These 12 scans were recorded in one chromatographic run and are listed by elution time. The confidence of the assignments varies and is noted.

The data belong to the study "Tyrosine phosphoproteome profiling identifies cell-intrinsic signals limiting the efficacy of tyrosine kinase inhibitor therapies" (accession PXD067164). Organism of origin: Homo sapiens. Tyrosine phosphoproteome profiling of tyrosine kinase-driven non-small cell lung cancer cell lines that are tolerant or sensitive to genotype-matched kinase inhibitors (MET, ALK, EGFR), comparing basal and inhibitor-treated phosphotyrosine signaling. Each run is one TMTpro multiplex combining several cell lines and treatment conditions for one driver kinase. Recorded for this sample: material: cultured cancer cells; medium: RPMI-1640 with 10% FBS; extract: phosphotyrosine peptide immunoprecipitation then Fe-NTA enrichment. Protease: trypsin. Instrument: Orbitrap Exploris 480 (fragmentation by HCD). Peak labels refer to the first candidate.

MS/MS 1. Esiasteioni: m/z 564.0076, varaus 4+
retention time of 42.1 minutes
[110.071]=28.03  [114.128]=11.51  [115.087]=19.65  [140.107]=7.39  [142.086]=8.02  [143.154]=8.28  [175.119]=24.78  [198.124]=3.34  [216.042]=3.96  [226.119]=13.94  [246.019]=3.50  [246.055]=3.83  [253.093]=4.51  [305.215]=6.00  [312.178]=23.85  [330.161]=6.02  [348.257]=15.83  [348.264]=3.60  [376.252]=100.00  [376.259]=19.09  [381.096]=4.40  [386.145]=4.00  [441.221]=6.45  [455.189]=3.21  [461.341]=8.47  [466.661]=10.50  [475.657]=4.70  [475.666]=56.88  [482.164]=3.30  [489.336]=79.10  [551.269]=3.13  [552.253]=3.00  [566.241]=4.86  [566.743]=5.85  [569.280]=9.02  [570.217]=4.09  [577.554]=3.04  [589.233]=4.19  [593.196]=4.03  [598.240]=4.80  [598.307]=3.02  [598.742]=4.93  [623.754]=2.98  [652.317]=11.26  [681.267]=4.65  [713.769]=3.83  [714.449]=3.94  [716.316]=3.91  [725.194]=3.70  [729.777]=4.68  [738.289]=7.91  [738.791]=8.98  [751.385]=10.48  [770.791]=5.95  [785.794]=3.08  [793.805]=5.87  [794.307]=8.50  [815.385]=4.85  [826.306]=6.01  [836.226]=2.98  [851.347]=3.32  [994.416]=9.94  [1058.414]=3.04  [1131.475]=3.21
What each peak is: 175.119 [y1 +R] | 312.178 [y2 +H] | 441.221 [y3 +E] | 569.280 [y4 +Q] | 716.316 [y5 +M[Oxidation]] | 815.385 [y6 +V] | 1058.414 [y7 +Y[Phospho]] | 598.240 [y8(2+) +H] | 376.252 [b1 +[TMTpro]-A] | 489.336 [b2 +L] | 714.449 [b4 +PQ] | 598.307 [b8(2+)] | 551.269 [y4-H2O] | 552.253 [y4-NH3] | 652.317 [y5-CH4SO] | 751.385 [y6-CH4SO] | 994.416 [y7-CH4SO] | 1131.475 [y8-CH4SO] | 566.241 [y8-CH4SO(2+)] | 589.233 [y8-H2O(2+)] | 348.257 [a1] | 461.341 [a2] | 198.124 [PQ-CO internal] | 226.119 [PQ internal] | 253.093 [DH internal] | 381.096 [HY[Phospho] internal] | 455.189 [PQND internal] | 482.164 [NDDH internal] | 570.217 [PQNDD internal] | 110.071 [Imm-H] | 216.042 [Imm-Y(ph)] | 305.215 [intact tag] | 566.743 [y8-CH4SO(2+)+i] | 598.742 [y8(2+)+i]
Potential peptides:
* [TMTpro]-ALPQNDDHY[Phospho]VM[Oxidation]QEHR (confident)
Calculated mass: 2252.0006 Da
Matched intensity: 63%
From protein: Activated CDC42 kinase 1 (TNK2, Q07912)
Protein positions: 276-290

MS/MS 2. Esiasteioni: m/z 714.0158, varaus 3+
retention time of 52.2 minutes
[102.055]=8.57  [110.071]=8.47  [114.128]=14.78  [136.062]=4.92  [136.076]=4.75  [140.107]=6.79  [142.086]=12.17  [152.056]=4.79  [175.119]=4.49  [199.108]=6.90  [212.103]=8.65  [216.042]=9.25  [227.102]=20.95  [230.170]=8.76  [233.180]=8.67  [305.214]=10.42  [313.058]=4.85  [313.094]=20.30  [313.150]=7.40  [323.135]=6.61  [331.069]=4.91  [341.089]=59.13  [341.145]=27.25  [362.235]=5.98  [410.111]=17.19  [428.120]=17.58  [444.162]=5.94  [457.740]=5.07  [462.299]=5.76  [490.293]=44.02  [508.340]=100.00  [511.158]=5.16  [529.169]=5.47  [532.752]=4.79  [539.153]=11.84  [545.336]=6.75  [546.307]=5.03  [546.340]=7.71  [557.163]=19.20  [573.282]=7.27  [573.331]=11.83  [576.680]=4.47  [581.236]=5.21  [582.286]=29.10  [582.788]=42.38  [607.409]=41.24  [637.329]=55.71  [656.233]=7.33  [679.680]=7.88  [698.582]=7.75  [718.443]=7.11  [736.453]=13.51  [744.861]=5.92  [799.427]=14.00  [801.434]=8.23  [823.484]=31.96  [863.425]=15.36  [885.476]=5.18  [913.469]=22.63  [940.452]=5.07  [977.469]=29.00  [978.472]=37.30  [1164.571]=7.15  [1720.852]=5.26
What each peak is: 508.340 [y2 +GK[TMTpro]] | 607.409 [y3 +V] | 736.453 [y4 +E] | 823.484 [y5 +S] | 582.286 [y7(2+) +PY[Phospho]] | 362.235 [b1 +[TMTpro]-G] | 490.293 [b2 +Q] | 637.329 [b3 +M[Oxidation]] | 863.425 [b5 +PE] | 977.469 [b6 +N] | 718.443 [y4-H2O] | 573.282 [y7-H2O(2+)] | 573.331 [b3-CH4SO] | 799.427 [b5-CH4SO] | 913.469 [b6-CH4SO] | 462.299 [a2] | 199.108 [PE-CO internal] | 212.103 [NP internal] | 227.102 [PE internal] | 313.058 [Y[Phospho]S-H2O internal] | 313.094 [PY[Phospho]-CO internal] | 323.135 [PEN-H2O internal] | 331.069 [Y[Phospho]S internal] | 341.089 [PY[Phospho] internal] | 341.145 [PEN internal] | 410.111 [PY[Phospho]S-H2O internal] | 428.120 [PY[Phospho]S internal] | 557.163 [PY[Phospho]SE internal] | 656.233 [PY[Phospho]SEV internal] | 102.055 [Imm-E] | 136.076 [Imm-Y] | 216.042 [Imm-Y(ph)] | 305.214 [intact tag]
Potential peptides:
* [TMTpro]-GQM[Oxidation]PENPY[Phospho]SEVGK[TMTpro] (confident)
Calculated mass: 2139.0205 Da
Matched intensity: 71%
From protein: SH3 and multiple ankyrin repeat domains protein 2 (SHANK2, Q9UPX8)
Protein positions: 982-994

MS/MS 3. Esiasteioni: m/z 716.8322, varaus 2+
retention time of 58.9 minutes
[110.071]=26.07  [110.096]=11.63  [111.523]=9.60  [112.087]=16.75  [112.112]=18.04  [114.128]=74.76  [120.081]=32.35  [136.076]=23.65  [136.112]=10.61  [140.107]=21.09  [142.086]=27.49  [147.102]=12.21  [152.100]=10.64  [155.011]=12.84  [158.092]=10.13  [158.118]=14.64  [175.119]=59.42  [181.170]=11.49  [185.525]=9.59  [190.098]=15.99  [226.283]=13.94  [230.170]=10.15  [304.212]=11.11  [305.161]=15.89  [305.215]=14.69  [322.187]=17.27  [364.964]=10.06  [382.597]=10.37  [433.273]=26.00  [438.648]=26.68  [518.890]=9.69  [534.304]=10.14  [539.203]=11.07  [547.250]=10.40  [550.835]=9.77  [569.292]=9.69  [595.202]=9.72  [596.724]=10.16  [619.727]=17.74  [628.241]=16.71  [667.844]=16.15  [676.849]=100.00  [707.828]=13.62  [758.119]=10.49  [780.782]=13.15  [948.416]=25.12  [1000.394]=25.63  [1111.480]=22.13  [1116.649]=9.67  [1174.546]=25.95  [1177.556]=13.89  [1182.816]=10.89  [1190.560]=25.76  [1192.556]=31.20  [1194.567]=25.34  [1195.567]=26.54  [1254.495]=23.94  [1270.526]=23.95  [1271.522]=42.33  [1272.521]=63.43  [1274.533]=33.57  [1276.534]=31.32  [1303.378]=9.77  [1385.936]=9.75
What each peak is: 175.119 [y1 +R] | 322.187 [y2 +F] | 1000.394 [y8] | 433.273 [b1 +[TMTpro]-Q] | 948.416 [b6] | 1111.480 [b7 +Y] | 158.092 [y1-NH3] | 305.161 [y2-NH3] | 667.844 [precursor-H3PO4(2+)] | 707.828 [precursor-H2O(2+)] | 112.087 [Imm-R-NH3] | 120.081 [Imm-F] | 136.076 [Imm-Y] | 305.215 [intact tag]
Potential peptides:
* [TMTpro]-QGTY[Phospho]GGYFR (probable)
Calculated mass: 1431.6509 Da
Matched intensity: 24%

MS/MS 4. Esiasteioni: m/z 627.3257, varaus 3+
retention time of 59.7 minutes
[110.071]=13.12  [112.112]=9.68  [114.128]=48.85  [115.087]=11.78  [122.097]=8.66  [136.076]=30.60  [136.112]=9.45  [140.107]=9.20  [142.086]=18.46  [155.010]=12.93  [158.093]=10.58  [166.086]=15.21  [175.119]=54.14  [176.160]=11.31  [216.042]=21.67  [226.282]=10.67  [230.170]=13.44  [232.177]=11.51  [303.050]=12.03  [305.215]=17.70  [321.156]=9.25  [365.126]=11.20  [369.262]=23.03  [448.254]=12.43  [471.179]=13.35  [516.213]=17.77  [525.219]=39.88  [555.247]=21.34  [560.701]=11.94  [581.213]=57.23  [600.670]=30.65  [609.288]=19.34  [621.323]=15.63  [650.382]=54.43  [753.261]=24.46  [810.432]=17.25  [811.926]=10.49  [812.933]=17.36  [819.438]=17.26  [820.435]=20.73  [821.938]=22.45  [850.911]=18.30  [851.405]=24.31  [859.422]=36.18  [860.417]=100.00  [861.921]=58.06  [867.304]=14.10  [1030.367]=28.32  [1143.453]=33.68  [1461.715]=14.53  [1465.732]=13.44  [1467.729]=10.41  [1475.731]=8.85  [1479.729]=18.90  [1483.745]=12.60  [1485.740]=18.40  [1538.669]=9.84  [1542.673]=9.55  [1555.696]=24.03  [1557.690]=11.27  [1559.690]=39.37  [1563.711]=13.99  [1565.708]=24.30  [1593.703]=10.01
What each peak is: 175.119 [y1 +R] | 581.213 [y3 +Y[Phospho]Y] | 753.261 [y5 +GD] | 867.304 [y6 +N] | 1030.367 [y7 +Y] | 1143.453 [y8 +I] | 369.262 [b1(2+) +[TMTpro]-K[TMTpro]] | 650.382 [b6(2+)] | 158.093 [y1-NH3] | 321.156 [y2-NH3] | 621.323 [precursor-H2O(3+)] | 136.076 [Imm-Y] | 216.042 [Imm-Y(ph)] | 305.215 [intact tag]
Potential peptides:
* [TMTpro]-K[TMTpro]IYNGDY[Phospho]YR (probable)
* [TMTpro]-K[TMTpro]IYNGDYY[Phospho]R (unlikely)
Calculated mass: 1878.9526 Da
Matched intensity: 29%
From protein: Tyrosine-protein kinase receptor UFO (AXL, P30530)
Protein positions: 696-704

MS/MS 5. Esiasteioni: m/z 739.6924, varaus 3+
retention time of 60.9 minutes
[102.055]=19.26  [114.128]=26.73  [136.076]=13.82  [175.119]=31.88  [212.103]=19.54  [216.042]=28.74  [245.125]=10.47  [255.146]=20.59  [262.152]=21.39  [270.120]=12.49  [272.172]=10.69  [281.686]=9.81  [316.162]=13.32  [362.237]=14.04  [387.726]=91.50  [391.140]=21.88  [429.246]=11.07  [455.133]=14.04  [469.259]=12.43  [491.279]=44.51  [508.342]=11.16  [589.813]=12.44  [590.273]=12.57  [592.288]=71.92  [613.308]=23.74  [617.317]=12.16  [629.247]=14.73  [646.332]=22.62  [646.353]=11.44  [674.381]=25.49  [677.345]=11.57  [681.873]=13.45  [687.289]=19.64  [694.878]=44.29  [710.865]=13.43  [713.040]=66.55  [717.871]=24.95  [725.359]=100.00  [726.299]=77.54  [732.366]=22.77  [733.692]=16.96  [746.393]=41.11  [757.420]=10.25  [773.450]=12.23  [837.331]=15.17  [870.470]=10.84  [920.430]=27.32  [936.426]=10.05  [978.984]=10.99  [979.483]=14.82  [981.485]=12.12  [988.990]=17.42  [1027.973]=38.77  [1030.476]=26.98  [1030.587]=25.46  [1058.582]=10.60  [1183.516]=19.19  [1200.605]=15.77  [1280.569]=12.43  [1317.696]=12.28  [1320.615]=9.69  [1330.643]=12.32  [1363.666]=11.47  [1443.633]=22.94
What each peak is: 175.119 [y1 +R] | 272.172 [y2 +P] | 629.247 [y4 +NY[Phospho]] | 726.299 [y5 +P] | 1183.516 [y10] | 1280.569 [y11 +P] | 1443.633 [y12 +Y] | 281.686 [b2(2+) +[TMTpro]-TR] | 387.726 [b4(2+) +PD] | 469.259 [b5(2+) +Y] | 589.813 [b8(2+) +PGS] | 646.353 [b9(2+) +L] | 681.873 [b10(2+) +A] | 746.393 [b11(2+) +E] | 255.146 [y2-NH3] | 837.331 [y6-H2O] | 757.420 [b4-NH3] | 733.692 [precursor-H2O(3+)] | 455.133 [PNY[Phospho] internal] | 102.055 [Imm-E] | 136.076 [Imm-Y] | 216.042 [Imm-Y(ph)]
Potential peptides:
* [TMTpro]-TRPDYPGSLAEPNY[Phospho]PR (confident)
Calculated mass: 2216.0588 Da
Matched intensity: 35%
From protein: Transmembrane channel-like protein 5 (TMC5, Q6UXY8)
Protein positions: 61-76

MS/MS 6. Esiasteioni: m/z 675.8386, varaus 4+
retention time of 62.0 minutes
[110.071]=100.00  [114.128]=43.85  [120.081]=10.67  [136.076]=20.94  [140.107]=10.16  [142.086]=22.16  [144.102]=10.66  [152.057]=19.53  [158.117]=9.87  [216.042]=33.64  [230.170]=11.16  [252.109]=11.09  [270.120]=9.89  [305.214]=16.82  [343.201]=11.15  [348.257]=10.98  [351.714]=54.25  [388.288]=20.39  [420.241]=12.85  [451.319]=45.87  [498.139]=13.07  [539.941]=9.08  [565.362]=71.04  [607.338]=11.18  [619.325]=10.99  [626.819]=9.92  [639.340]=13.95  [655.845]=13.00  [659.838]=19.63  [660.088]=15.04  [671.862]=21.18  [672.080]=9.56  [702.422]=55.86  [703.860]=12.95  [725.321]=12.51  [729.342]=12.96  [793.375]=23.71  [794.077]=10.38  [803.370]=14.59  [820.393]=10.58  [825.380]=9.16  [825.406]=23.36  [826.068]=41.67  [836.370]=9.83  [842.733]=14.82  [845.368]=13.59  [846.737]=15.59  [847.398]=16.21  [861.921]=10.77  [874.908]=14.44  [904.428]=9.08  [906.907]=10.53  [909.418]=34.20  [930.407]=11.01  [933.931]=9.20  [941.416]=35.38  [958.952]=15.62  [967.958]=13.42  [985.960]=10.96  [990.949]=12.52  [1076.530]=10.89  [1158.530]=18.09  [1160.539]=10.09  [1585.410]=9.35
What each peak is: 451.319 [y1 +K[TMTpro]] | 565.362 [y2 +N] | 702.422 [y3 +H] | 351.714 [y3(2+)] | 619.325 [y9(3+)] | 420.241 [b1 +[TMTpro]-D] | 845.368 [b4 +M[Oxidation]YD] | 639.340 [b5(2+) +K[TMTpro]] | 703.860 [b6(2+) +E] | 825.380 [b7(2+) +Y[Phospho]] | 906.907 [b8(2+) +Y] | 343.201 [y3-NH3(2+)] | 941.416 [b9-H2O(2+)] | 990.949 [b10-H2O(2+)] | 659.838 [precursor-CH4SO(4+)] | 110.071 [Imm-H] | 136.076 [Imm-Y] | 216.042 [Imm-Y(ph)] | 305.214 [intact tag] | 660.088 [precursor-CH4SO(4+)+i]
Potential peptides:
* [TMTpro]-DM[Oxidation]YDK[TMTpro]EY[Phospho]YSVHNK[TMTpro] (likely)
* [TMTpro]-DM[Oxidation]YDK[TMTpro]EYY[Phospho]SVHNK[TMTpro] (unlikely)
From protein: Hepatocyte growth factor receptor (MET, P08581)
Protein positions: 1228-1240

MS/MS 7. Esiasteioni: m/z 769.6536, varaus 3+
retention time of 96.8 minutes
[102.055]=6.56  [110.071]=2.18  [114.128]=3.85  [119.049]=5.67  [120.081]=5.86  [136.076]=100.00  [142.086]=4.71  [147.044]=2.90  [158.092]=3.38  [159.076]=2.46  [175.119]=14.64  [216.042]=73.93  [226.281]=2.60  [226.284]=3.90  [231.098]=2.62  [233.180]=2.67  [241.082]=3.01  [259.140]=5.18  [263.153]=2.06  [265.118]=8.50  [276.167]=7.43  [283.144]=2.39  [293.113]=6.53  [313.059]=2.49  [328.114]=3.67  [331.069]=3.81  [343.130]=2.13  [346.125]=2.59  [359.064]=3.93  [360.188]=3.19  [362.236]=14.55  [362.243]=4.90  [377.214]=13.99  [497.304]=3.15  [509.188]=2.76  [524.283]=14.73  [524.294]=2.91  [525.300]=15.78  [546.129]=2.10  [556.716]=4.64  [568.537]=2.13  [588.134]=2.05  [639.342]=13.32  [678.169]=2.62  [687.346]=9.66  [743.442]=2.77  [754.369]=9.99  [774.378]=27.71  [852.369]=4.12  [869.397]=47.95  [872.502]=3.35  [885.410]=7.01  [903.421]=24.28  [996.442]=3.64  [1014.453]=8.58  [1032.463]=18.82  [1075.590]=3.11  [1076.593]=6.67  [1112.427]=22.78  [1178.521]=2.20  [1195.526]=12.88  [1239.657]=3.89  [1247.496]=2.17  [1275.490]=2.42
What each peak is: 175.119 [y1 +R] | 276.167 [y2 +T] | 377.214 [y3 +T] | 524.283 [y4 +F] | 687.346 [y5 +Y] | 774.378 [y6 +S] | 903.421 [y7 +E] | 1032.463 [y8 +E] | 1195.526 [y9 +Y] | 362.236 [b1 +[TMTpro]-G] | 525.300 [b2 +Y] | 639.342 [b3 +N] | 754.369 [b4 +D] | 869.397 [b5 +D] | 1112.427 [b6 +Y[Phospho]] | 1275.490 [b7 +Y] | 158.092 [y1-NH3] | 259.140 [y2-NH3] | 360.188 [y3-NH3] | 885.410 [y7-H2O] | 1014.453 [y8-H2O] | 852.369 [b5-NH3] | 497.304 [a2] | 1247.496 [a7] | 265.118 [YE-CO internal] | 293.113 [YE internal] | 328.114 [EES-H2O internal] | 331.069 [DY[Phospho]-CO internal] | 346.125 [EES internal] | 359.064 [DY[Phospho] internal] | 509.188 [YEES internal] | 588.134 [NDDY[Phospho] internal] | 102.055 [Imm-E] | 120.081 [Imm-F] | 136.076 [Imm-Y] | 216.042 [Imm-Y(ph)]
Potential peptides:
* [TMTpro]-GYNDDY[Phospho]YEESYFTTR (confident)
Calculated mass: 2305.9377 Da
Matched intensity: 85%
From protein: Emerin (EMD, P50402)
Protein positions: 89-103

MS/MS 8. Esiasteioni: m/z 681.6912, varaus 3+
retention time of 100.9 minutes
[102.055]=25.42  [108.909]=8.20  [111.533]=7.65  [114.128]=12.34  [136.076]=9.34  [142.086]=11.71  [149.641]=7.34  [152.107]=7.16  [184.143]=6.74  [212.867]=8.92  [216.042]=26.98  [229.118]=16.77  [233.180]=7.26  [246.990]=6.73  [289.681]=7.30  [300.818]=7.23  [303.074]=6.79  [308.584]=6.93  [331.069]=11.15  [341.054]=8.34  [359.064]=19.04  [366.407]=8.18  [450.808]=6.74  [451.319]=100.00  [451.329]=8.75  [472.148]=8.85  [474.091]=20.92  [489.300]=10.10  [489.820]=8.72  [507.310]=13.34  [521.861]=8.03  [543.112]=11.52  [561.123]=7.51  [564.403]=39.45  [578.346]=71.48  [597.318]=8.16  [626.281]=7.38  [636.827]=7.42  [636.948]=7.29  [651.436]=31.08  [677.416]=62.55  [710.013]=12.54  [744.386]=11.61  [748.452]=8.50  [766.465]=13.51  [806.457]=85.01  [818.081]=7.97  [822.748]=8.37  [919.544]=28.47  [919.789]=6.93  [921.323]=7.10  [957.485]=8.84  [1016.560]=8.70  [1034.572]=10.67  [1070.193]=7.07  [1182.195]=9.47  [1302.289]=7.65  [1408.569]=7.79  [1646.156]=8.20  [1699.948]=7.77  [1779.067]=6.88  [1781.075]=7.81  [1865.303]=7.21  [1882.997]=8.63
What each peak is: 451.319 [y1 +K[TMTpro]] | 564.403 [y2 +L] | 651.436 [y3 +S] | 766.465 [y4 +D] | 507.310 [b2 +[TMTpro]-TT] | 578.346 [b3 +A] | 677.416 [b4 +V] | 806.457 [b5 +E] | 919.544 [b6 +I] | 1034.572 [b7 +D] | 748.452 [y4-H2O] | 489.300 [b2-H2O] | 1016.560 [b7-H2O] | 229.118 [VE internal] | 331.069 [DY[Phospho]-CO internal] | 359.064 [DY[Phospho] internal] | 472.148 [IDY[Phospho] internal] | 474.091 [DY[Phospho]D internal] | 561.123 [DY[Phospho]DS internal] | 102.055 [Imm-E] | 136.076 [Imm-Y] | 216.042 [Imm-Y(ph)]
Potential peptides:
* [TMTpro]-TTAVEIDY[Phospho]DSLK[TMTpro] (confident)
Calculated mass: 2042.0470 Da
Matched intensity: 65%
From protein: FYN-binding protein 1 (FYB1, O15117)
Protein positions: 564-575

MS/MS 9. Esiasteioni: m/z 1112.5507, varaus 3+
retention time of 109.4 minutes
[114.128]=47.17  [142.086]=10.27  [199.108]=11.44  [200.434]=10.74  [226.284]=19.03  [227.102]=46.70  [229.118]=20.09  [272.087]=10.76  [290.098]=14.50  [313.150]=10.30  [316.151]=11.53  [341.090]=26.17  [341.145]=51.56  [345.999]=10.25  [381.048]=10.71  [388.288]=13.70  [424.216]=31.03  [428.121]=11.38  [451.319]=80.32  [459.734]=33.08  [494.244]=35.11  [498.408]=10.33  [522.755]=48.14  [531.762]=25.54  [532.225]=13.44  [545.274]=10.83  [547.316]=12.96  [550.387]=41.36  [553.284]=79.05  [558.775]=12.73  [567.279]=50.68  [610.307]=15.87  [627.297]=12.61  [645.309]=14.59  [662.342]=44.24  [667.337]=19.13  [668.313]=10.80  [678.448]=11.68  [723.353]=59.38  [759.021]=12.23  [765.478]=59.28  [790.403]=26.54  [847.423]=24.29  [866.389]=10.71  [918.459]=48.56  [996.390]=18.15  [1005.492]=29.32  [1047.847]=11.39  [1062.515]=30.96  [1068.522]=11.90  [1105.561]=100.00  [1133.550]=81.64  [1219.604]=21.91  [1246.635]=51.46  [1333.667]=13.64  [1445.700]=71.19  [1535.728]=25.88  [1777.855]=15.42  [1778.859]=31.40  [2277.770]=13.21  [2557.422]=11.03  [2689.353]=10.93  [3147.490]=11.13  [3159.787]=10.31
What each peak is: 451.319 [y1 +K[TMTpro]] | 550.387 [y2 +V] | 678.448 [y3 +Q] | 765.478 [y4 +S] | 1105.561 [y6 +PY[Phospho]] | 553.284 [y6(2+)] | 1219.604 [y7 +N] | 610.307 [y7(2+)] | 1445.700 [y9 +PE] | 723.353 [y9(2+)] | 547.316 [b3 +[TMTpro]-GAN] | 662.342 [b4 +D] | 790.403 [b5 +Q] | 847.423 [b6 +G] | 918.459 [b7 +A] | 1005.492 [b8 +S] | 1062.515 [b9 +G] | 1133.550 [b10 +A] | 1246.635 [b11 +L] | 1333.667 [b12 +S] | 1535.728 [b14 +SD] | 1777.855 [b16 +LE] | 199.108 [PE-CO internal] | 227.102 [PE internal] | 229.118 [DL internal] | 272.087 [SSD-H2O internal] | 290.098 [SSD internal] | 316.151 [SDL internal] | 341.090 [PY[Phospho] internal] | 341.145 [PEN internal] | 428.121 [PY[Phospho]S internal] | 1778.859 [b16+i]
Potential peptides:
* [TMTpro]-GANDQGASGALSSDLELPENPY[Phospho]SQVK[TMTpro] (confident)
Calculated mass: 3334.6215 Da
Matched intensity: 67%
From protein: Cingulin (CGN, Q9P2M7)
Protein positions: 84-109

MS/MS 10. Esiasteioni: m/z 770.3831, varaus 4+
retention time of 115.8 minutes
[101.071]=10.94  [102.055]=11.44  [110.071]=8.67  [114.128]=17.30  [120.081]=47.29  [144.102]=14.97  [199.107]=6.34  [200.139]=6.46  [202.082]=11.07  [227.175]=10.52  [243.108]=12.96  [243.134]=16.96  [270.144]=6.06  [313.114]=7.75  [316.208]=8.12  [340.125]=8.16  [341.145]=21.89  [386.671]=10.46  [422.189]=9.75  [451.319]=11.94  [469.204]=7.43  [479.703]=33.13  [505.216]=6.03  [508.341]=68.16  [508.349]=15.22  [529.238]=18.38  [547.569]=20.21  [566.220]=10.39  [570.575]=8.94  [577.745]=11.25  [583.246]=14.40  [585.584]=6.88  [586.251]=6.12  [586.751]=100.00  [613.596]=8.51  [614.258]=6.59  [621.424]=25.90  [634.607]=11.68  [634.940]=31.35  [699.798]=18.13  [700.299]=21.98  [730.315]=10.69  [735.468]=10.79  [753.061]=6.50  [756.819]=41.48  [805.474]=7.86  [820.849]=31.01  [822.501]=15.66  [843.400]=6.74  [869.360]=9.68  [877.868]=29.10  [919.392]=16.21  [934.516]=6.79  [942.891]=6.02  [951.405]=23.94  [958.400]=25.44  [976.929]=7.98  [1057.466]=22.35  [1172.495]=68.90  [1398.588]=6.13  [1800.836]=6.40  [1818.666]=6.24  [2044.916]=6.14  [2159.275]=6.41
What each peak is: 451.319 [y1 +K[TMTpro]] | 508.341 [y2 +G] | 621.424 [y3 +L] | 735.468 [y4 +N] | 822.501 [y5 +S] | 386.671 [b3(2+) +[TMTpro]-SHY[Phospho]] | 422.189 [b4(2+) +A] | 958.400 [b5 +D] | 479.703 [b5(2+)] | 1057.466 [b6 +V] | 529.238 [b6(2+)] | 1172.495 [b7 +D] | 586.751 [b7(2+)] | 1398.588 [b9 +PE] | 699.798 [b9(2+)] | 756.819 [b10(2+) +N] | 820.849 [b11(2+) +Q] | 877.868 [b12(2+) +N] | 951.405 [b13(2+) +F] | 805.474 [y5-NH3] | 934.516 [y6-NH3] | 577.745 [b7-H2O(2+)] | 869.360 [b12-NH3(2+)] | 942.891 [b13-NH3(2+)] | 202.082 [SN internal] | 227.175 [LL internal] | 243.108 [NQ internal] | 243.134 [LE internal] | 341.145 [PEN internal] | 469.204 [PENQ internal] | 583.246 [PENQN internal] | 730.315 [PENQNF internal] | 101.071 [Imm-Q] | 102.055 [Imm-E] | 110.071 [Imm-H] | 120.081 [Imm-F] | 700.299 [b9(2+)+i]
Potential peptides:
* [TMTpro]-SHY[Phospho]ADVDPENQNFLLESNLGK[TMTpro] (confident)
Calculated mass: 3077.4992 Da
Matched intensity: 75%
From protein: Sodium-coupled neutral amino acid symporter 2 (SLC38A2, Q96QD8)
Protein positions: 39-59

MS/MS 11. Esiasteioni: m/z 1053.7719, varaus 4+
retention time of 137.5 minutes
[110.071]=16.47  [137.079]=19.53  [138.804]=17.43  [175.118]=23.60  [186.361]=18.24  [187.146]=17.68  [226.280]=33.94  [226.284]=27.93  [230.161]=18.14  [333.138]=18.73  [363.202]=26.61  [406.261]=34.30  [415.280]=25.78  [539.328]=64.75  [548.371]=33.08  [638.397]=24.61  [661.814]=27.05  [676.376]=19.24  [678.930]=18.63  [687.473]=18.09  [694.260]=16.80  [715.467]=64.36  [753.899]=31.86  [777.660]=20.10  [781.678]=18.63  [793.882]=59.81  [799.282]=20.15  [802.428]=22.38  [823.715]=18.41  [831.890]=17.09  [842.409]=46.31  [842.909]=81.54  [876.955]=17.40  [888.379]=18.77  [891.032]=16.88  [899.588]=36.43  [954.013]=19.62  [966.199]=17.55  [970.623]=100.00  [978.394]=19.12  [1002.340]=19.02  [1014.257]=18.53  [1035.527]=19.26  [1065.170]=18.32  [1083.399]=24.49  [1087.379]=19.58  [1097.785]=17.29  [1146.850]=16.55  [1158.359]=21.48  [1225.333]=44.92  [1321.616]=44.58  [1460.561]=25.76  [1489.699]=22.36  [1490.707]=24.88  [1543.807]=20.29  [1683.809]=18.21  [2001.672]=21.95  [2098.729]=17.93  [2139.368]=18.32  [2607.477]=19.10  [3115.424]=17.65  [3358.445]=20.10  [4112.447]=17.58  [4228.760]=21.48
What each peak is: 175.118 [y1 +R] | 539.328 [y5] | 638.397 [y6 +V] | 1321.616 [y11] | 1489.699 [y13 +PA] | 793.882 [y14(2+) +P] | 1683.809 [y15 +P] | 842.409 [y15(2+)] | 406.261 [b1 +[TMTpro]-T] | 715.467 [b4 +PLV] | 899.588 [b6 +LA] | 970.623 [b7 +A] | 687.473 [a4] | 363.202 [APPP internal] | 842.909 [y15(2+)+i] | 1490.707 [y13+i]
Potential peptides:
* [TMTpro]-TPLVLAAPPPDSPPAEDVY[Phospho]DVPPPAPDLY[Phospho]DVPPGLR (likely)
* [TMTpro]-TPLVLAAPPPDS[Phospho]PPAEDVYDVPPPAPDLY[Phospho]DVPPGLR (unlikely)
From protein: Breast cancer anti-estrogen resistance protein 1 (BCAR1, P56945)
Protein positions: 344-379

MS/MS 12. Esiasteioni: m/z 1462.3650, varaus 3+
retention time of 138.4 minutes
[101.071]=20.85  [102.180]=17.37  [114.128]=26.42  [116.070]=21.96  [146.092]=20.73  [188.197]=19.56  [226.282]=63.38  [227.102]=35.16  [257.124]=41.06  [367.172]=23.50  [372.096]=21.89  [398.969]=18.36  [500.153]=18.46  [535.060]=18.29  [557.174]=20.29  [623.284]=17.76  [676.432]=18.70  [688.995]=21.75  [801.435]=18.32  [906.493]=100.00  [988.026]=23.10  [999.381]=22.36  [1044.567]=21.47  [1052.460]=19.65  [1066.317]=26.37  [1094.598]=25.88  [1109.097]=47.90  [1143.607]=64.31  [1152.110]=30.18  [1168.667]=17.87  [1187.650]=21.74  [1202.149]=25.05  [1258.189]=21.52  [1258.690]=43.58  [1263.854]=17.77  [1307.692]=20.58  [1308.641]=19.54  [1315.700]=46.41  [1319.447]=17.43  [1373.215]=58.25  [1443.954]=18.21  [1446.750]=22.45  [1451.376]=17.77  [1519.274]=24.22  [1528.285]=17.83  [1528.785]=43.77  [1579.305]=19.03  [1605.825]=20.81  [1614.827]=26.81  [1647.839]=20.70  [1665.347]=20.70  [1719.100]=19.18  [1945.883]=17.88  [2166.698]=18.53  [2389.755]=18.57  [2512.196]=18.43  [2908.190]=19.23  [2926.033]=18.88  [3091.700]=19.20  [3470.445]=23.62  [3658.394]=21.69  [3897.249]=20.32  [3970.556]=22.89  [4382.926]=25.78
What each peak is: 116.070 [y1 +P] | 906.493 [b10(2+)] | 988.026 [b11(2+) +Y] | 1044.567 [b12(2+) +L] | 1152.110 [b14(2+) +QS] | 1258.189 [b16(2+) +VL] | 1315.700 [b17(2+) +D] | 1373.215 [b18(2+) +D] | 1446.750 [b19(2+) +F] | 1528.285 [b20(2+) +Y] | 227.102 [y2-NH3] | 1143.607 [b14-NH3(2+)] | 1519.274 [b20-H2O(2+)] | 500.153 [QY[Phospho]Q internal] | 557.174 [GQY[Phospho]Q internal] | 101.071 [Imm-Q] | 1258.690 [b16(2+)+i] | 1528.785 [b20(2+)+i]
Potential peptides:
* [TMTpro]-EK[TMTpro]AEERPTFDYLQSVLDDFYTATEGQY[Phospho]QQQP (likely)
* [TMTpro]-EK[TMTpro]AEERPTFDYLQSVLDDFY[Phospho]TATEGQYQQQP (unlikely)